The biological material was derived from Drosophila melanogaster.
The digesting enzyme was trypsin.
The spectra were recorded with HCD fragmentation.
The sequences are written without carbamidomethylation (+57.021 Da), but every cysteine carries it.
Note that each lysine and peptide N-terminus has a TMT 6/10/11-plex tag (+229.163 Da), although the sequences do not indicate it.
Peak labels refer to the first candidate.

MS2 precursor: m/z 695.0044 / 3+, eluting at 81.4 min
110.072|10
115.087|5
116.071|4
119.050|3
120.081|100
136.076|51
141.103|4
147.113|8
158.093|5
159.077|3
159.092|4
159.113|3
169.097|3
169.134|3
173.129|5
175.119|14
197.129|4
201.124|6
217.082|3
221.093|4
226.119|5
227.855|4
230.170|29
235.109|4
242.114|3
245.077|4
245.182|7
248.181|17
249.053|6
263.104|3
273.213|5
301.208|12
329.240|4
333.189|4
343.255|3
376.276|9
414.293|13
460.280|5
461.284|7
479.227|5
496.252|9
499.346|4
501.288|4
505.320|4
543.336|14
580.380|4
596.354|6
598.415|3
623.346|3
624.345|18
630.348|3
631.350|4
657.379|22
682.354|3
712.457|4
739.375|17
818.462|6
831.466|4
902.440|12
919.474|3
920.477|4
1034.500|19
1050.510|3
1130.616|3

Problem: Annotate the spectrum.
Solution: y1 175.119 | y3 333.189 | y4 496.252 | y6 682.354 | y7 739.375 | y8 902.440 | b1 301.208 | b2 414.293 | b3 543.336 | b4 657.379 | b6 919.474 | b7 1034.500 | y1-17 158.093 | y4-17 479.227 | a1 273.213 | internal-GT 159.077 | internal-YG 221.093 | internal-FD-28 235.109 | internal-FD 263.104 | imm F 120.081 | imm Y 136.076 | whole tag 230.170

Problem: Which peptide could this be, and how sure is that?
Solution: ALENFDDFYGSVYGTR [99%]

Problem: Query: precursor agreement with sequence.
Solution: Theory gives m/z 695.0039; the error is then +0.8 ppm.